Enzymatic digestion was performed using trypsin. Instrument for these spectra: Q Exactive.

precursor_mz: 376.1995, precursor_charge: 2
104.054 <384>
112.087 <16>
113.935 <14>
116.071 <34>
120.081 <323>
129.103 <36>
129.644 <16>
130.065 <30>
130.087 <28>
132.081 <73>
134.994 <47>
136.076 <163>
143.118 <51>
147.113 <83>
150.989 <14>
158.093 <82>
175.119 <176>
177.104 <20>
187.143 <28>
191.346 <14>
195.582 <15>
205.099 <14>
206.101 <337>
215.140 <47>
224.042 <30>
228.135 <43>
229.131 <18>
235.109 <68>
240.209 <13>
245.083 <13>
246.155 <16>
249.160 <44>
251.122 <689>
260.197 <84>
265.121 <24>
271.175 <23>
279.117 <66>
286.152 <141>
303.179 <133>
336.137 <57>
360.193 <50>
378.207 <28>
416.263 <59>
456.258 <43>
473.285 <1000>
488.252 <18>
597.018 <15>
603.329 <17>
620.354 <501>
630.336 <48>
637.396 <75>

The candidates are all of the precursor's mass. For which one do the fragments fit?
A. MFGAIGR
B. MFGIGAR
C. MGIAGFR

Choose B, MFGIGAR.

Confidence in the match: very strong, 99%
Peaks accounted for:
Imm-M	104.054
Imm-R-NH3	112.087
Imm-F	120.081
y(1)-NH3	158.093
y(1)	175.119
int FG-CO	177.104
int FG	205.099
int GIG	228.135
y(2)-NH3	229.131
y(2)	246.155
a(2)	251.122
b(2)	279.117
y(3)-NH3	286.152
y(3)	303.179
b(3)	336.137
y(4)	416.263
y(5)-NH3	456.258
y(5)	473.285
y(6)-NH3	603.329
y(6)	620.354